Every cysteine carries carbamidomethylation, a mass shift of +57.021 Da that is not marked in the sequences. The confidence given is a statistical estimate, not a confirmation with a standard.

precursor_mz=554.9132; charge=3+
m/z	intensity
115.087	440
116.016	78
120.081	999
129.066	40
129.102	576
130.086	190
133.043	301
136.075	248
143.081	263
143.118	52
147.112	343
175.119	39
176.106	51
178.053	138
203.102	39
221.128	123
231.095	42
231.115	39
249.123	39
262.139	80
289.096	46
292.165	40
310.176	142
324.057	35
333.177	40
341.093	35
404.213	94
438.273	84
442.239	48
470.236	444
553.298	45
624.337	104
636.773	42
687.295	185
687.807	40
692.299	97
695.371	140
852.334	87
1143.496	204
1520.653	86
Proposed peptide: YKAAFTECCQAADK, probability 99%
Monoisotopic mass: 1661.7178 Da; Precursor error: -0.0 ppm; Matched intensity: 50%; Backbone bonds with an ion: 7 of 13; Protein match: Albumin (ALB, P02768); Taxon: Homo sapiens; Residues whose order the peaks leave open: Y1-K2, A3-E7, C9-Q10
Fragment annotation: imm F 120.081, y_1-H2O 129.102, y_1-NH3 130.086, imm C(cam) 133.043, imm Y 136.075, y_1 147.112, y_2 262.139, b_2 292.165, y_3 333.177, y_4 404.213, y_6 692.299, y_7 852.334

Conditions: Organism: Homo sapiens. Sample details: material: cerebrospinal fluid. Digestion protease: trypsin. Recorded on Q Exactive. The peak lists were processed by MaxQuant, which moves fragments of known charge to their 1+ m/z.